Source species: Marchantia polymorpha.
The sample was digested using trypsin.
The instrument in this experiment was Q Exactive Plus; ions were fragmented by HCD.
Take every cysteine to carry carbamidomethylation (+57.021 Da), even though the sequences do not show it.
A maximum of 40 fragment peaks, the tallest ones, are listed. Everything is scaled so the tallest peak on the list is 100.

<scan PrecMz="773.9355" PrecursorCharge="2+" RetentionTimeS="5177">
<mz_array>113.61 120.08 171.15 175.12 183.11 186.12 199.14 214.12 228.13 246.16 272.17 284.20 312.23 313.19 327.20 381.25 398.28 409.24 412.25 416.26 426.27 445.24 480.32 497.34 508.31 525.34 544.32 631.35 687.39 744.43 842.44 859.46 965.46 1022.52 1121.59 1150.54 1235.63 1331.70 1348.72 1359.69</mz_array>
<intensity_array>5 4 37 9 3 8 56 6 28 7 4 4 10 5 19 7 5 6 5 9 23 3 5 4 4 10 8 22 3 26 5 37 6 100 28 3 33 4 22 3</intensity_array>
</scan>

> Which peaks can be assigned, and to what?
1022.52 (y9), 199.14 (b2), 171.15 (a2), 859.46 (y8), 1235.63 (y11), 228.13 (internal-LN), 1121.59 (y10), 744.43 (y7), 426.27 (b4), 1348.72 (y12), 631.35 (y6), 327.20 (internal-VLN), 312.23 (b3), 525.34 (b5), 416.26 (y4), 175.12 (y1), 186.12 (internal-NV-CO), 544.32 (y5), 246.16 (y2), 409.24 (b4-NH3), 214.12 (internal-NV), 398.28 (a4), 497.34 (a5), 508.31 (b5-NH3), 1331.70 (y12-NH3)

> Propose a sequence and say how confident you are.
VVLNVYDLSQGLAR [near certain]